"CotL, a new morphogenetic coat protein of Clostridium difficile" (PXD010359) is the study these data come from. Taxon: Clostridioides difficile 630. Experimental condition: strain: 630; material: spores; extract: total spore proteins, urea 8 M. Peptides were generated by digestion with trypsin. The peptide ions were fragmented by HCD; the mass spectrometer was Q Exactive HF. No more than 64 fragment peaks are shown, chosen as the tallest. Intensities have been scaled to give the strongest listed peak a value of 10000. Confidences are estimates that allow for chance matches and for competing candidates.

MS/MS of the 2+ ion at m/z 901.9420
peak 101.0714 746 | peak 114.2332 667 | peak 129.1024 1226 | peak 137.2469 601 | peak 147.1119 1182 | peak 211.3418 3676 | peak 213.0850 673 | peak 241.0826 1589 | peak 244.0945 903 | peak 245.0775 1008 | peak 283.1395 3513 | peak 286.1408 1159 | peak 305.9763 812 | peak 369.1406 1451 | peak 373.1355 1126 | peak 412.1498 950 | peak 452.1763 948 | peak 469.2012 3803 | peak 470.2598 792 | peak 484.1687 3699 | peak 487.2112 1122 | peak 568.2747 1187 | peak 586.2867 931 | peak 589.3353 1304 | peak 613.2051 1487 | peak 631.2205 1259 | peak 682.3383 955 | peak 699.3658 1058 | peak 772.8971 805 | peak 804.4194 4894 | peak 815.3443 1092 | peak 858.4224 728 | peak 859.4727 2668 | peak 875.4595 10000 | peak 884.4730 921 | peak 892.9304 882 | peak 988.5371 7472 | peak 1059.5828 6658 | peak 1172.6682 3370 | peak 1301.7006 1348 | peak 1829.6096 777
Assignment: EEQDELALASQNKAEK, probability 0.99
PTMs: none
Chemical formula: C74H123N21O31
Precursor error: +0.0 ppm
Backbone bonds with an ion: 9 of 15
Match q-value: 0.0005
From protein: Acetyl-CoA acetyltransferase (thlA, Q18AR0)
Measured neutral mass: 1801.869 Da
Residues the ladder does not order: Q3-D4, S10-Q11, N12-E15
Ions assigned:
- imm. Q, 101.07
- y1-H2O, 129.10
- y1, 147.11
- b2-H2O, 241.08
- int. QD, 244.09
- int. DE, 245.08
- b3-H2O, 369.14
- int. EQD, 373.14
- b4-H2O, 484.17
- y5, 589.34
- b5-H2O, 613.21
- b5, 631.22
- y6-H2O, 699.37
- y14++, 772.90
- y7, 804.42
- b7, 815.34
- y8-NH3, 858.42
- y8, 875.46
- prec-H2O++, 892.93
- y9, 988.54
- y10, 1059.58
- y11, 1172.67
- y12, 1301.70